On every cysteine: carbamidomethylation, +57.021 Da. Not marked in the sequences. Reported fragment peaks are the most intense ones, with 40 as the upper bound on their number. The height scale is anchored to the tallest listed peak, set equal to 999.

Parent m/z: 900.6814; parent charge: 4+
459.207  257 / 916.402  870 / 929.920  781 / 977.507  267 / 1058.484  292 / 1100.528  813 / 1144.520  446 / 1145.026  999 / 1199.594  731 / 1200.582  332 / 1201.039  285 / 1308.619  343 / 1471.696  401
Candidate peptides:
1. DAKGEDNSVIAVIGDGSLGAGMAYEAMNAATDTTKR [probable, 90%]
Modifications: none
Elemental formula: C148H243N43O57S2
Explained intensity: 91%
Source protein: 1-deoxy-D-xylulose-5-phosphate synthase (dxs, B8GXC4)
Position in protein: 135-170
Order taken from the database: D1-V9, I10-A11, G14-D15, G16-L18, G19-A23, E25-M27, N28-R36
Peak identities:
ion	m/z
y9	977.507
y12	1308.619
y13	1471.696
y18^2+	929.920
y21^2+	1058.484
y23^2+	1144.520
y24^2+	1201.039
b9	916.402
b11	1100.528
b12	1199.594
y23^2+ isotope	1145.026

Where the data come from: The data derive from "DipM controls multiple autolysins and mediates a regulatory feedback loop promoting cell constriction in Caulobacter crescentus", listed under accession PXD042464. The biological source of the sample is Caulobacter vibrioides. The sample: strain: NA1000 derivative; material: cells; extract: anti-FLAG co-immunoprecipitation after formaldehyde crosslinking. Digestion of the proteins employed trypsin. For these measurements the instrument was Q Exactive Plus and fragmentation was done by HCD.